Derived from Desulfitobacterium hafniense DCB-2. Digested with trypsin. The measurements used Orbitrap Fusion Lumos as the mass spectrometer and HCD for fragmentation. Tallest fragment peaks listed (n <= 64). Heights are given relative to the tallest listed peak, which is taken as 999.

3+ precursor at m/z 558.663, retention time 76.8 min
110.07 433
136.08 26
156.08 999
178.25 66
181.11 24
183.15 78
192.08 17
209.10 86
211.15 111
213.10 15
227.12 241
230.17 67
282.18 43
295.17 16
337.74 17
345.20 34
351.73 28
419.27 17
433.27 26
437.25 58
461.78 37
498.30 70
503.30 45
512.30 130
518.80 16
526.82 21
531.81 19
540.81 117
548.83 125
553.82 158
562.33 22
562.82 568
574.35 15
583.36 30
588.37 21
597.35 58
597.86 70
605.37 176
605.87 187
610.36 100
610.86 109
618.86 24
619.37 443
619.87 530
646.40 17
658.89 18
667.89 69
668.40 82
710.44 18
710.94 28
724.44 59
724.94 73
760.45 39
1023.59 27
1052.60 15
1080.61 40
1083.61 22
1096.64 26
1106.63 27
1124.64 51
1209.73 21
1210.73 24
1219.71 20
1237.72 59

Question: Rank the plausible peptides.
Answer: [+229.1629]-DK[+229.1629]YGTTLPLAH (0.99)

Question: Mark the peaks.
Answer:
110.07 immonium H
136.08 immonium Y
156.08 y1
183.15 internal LP-CO
209.10 y2-H2O
211.15 internal LP
227.12 y2
230.17 whole tag
282.18 internal PLA
345.20 b1
351.73 b2²⁺
433.27 b3²⁺
437.25 y4
461.78 b4²⁺
503.30 b5-H2O²⁺
512.30 b5²⁺
553.82 b6-H2O²⁺
562.82 b6²⁺
610.36 b7-H2O²⁺
610.86 b7-H2O²⁺ M+1
619.37 b7²⁺
619.87 b7²⁺ M+1
658.89 b8-H2O²⁺
667.89 b8²⁺
668.40 b8²⁺ M+1
724.44 b9²⁺
724.94 b9²⁺ M+1
1023.59 b5
1096.64 a6
1106.63 b6-H2O
1124.64 b6
1209.73 a7
1210.73 a7 M+1
1219.71 b7-H2O
1237.72 b7